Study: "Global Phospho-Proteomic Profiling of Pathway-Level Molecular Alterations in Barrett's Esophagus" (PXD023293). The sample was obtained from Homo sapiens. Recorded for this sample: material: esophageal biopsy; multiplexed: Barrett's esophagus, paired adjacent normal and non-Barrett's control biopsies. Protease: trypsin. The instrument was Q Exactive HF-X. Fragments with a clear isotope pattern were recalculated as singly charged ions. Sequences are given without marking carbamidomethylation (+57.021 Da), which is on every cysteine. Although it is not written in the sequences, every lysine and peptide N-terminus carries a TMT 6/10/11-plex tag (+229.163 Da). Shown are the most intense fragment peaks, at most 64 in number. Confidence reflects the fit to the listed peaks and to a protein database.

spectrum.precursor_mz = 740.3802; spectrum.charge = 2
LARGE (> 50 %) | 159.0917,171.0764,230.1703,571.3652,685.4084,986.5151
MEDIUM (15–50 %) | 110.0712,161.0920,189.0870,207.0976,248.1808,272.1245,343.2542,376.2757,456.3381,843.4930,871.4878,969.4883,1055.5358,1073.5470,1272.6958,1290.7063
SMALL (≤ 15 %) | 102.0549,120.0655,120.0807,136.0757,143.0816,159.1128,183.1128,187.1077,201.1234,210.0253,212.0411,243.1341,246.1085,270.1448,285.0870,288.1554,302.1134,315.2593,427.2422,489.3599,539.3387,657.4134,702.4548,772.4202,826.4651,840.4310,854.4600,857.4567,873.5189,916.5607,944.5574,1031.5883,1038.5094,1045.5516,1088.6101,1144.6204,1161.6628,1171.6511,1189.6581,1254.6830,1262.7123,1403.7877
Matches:
* LLDNWDSVTST | 0.99
Mods: only the fixed ones
Matched intensity: 63%
Cleavages seen: 9 of 10
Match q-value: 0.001
Taxon: Homo sapiens
Residues whose order the peaks leave open: V8-T9
Labelled peaks:
- 120.0655: y1
- 207.0976: y2
- 343.2542: b1
- 456.3381: b2
- 571.3652: b3
- 685.4084: b4
- 871.4878: b5
- 986.5151: b6
- 1073.5470: b7
- 102.0549: y1-H2O
- 189.0870: y2-H2O
- 854.4600: b5-NH3
- 969.4883: b6-NH3
- 1055.5358: b7-H2O
- 315.2593: a1
- 657.4134: a4
- 843.4930: a5
- 1045.5516: a7
- 159.1128: int(SV-CO)
- 183.1128: int(VT-H2O)
- 187.1077: int(SV)
- 201.1234: int(VT)
- 270.1448: int(SVT-H2O)
- 288.1554: int(SVT)
- 302.1134: int(WD)
- 159.0917: imm W
- 230.1703: tag ion